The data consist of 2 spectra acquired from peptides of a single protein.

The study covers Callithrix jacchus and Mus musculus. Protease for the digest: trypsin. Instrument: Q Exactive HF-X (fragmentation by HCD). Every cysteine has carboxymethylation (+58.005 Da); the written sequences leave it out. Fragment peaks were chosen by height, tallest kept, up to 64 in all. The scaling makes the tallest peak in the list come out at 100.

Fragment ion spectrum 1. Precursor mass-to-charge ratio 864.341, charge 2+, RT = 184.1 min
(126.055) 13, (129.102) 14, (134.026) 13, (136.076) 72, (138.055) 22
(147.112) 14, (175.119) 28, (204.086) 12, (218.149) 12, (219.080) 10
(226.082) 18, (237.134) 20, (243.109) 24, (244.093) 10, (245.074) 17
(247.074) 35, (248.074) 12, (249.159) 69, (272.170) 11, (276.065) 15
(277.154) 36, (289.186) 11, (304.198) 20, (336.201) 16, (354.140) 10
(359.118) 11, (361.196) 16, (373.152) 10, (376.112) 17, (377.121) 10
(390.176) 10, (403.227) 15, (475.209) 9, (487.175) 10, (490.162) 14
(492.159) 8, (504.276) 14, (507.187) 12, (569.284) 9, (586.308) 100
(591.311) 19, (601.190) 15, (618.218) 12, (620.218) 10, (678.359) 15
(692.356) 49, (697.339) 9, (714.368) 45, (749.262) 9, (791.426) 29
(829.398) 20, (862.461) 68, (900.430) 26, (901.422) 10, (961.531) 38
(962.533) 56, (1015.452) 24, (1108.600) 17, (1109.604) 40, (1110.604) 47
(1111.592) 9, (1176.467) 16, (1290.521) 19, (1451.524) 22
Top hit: LYCNCDADQPQWR
Probability correct: 0.99
Alternatives: none found
Marked peaks:
(126.055) 13 ?, (129.102) 14 ?, (134.026) 13 ?, (136.076) 72 Y immonium, (138.055) 22 ?
(147.112) 14 ?, (175.119) 28 y1, (204.086) 12 ?, (218.149) 12 ?, (219.080) 10 ?
(226.082) 18 ?, (237.134) 20 ?, (243.109) 24 ?, (244.093) 10 ?, (245.074) 17 ?
(247.074) 35 ?, (248.074) 12 ?, (249.159) 69 a2, (272.170) 11 ?, (276.065) 15 ?
(277.154) 36 b2, (289.186) 11 ?, (304.198) 20 ?, (336.201) 16 ?, (354.140) 10 ?
(359.118) 11 ?, (361.196) 16 y2, (373.152) 10 ?, (376.112) 17 ?, (377.121) 10 ?
(390.176) 10 ?, (403.227) 15 ?, (475.209) 9 ?, (487.175) 10 ?, (490.162) 14 ?
(492.159) 8 ?, (504.276) 14 ?, (507.187) 12 ?, (569.284) 9 y4-NH3, (586.308) 100 y4
(591.311) 19 ?, (601.190) 15 ?, (618.218) 12 ?, (620.218) 10 ?, (678.359) 15 ?
(692.356) 49 ?, (697.339) 9 y5-NH3, (714.368) 45 y5, (749.262) 9 ?, (791.426) 29 ?
(829.398) 20 y6, (862.461) 68 ?, (900.430) 26 y7, (901.422) 10 ?, (961.531) 38 ?
(962.533) 56 ?, (1015.452) 24 y8, (1108.600) 17 ?, (1109.604) 40 ?, (1110.604) 47 ?
(1111.592) 9 ?, (1176.467) 16 y9, (1290.521) 19 y10, (1451.524) 22 y11

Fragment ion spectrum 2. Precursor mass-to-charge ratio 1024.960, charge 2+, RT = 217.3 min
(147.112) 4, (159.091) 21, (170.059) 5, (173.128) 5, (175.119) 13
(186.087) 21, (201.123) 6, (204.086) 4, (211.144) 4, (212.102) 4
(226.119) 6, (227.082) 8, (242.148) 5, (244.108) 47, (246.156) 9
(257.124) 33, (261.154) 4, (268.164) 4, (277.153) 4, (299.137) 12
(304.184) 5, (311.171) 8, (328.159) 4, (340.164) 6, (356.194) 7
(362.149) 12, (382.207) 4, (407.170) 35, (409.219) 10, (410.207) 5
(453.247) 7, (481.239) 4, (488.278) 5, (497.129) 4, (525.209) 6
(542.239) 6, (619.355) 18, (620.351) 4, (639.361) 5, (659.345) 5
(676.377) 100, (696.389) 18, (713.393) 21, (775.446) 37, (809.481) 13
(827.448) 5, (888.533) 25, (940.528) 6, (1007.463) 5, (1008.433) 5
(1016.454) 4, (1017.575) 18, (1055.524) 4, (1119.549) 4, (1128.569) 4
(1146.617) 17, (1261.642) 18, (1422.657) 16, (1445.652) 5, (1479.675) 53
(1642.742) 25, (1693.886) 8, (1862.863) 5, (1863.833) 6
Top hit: WGYYGCDEELVGPLYAR
Probability correct: 0.99
Alternatives: none found
Marked peaks:
(147.112) 4 ?, (159.091) 21 W immonium, (170.059) 5 ?, (173.128) 5 ?, (175.119) 13 y1
(186.087) 21 ?, (201.123) 6 ?, (204.086) 4 ?, (211.144) 4 int PL, (212.102) 4 ?
(226.119) 6 ?, (227.082) 8 ?, (242.148) 5 ?, (244.108) 47 b2, (246.156) 9 y2
(257.124) 33 ?, (261.154) 4 ?, (268.164) 4 int GPL, (277.153) 4 int LY, (299.137) 12 ?
(304.184) 5 ?, (311.171) 8 ?, (328.159) 4 ?, (340.164) 6 ?, (356.194) 7 ?
(362.149) 12 ?, (382.207) 4 ?, (407.170) 35 b3, (409.219) 10 y3, (410.207) 5 ?
(453.247) 7 ?, (481.239) 4 ?, (488.278) 5 ?, (497.129) 4 ?, (525.209) 6 ?
(542.239) 6 ?, (619.355) 18 y5, (620.351) 4 ?, (639.361) 5 ?, (659.345) 5 y6-NH3
(676.377) 100 y6, (696.389) 18 ?, (713.393) 21 ?, (775.446) 37 y7, (809.481) 13 ?
(827.448) 5 ?, (888.533) 25 y8, (940.528) 6 ?, (1007.463) 5 ?, (1008.433) 5 ?
(1016.454) 4 ?, (1017.575) 18 y9, (1055.524) 4 ?, (1119.549) 4 ?, (1128.569) 4 ?
(1146.617) 17 y10, (1261.642) 18 y11, (1422.657) 16 y12, (1445.652) 5 ?, (1479.675) 53 y13
(1642.742) 25 y14, (1693.886) 8 ?, (1862.863) 5 ?, (1863.833) 6 ?

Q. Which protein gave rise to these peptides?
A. Contactin-associated protein 1 (CNTNAP1, U3F7V4, Callithrix jacchus).

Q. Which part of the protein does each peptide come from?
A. WGYYGCDEELVGPLYAR (19-35), LYCNCDADQPQWR (727-739).

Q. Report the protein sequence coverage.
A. The peptides include 30 of the 1377 residues of the protein (2%).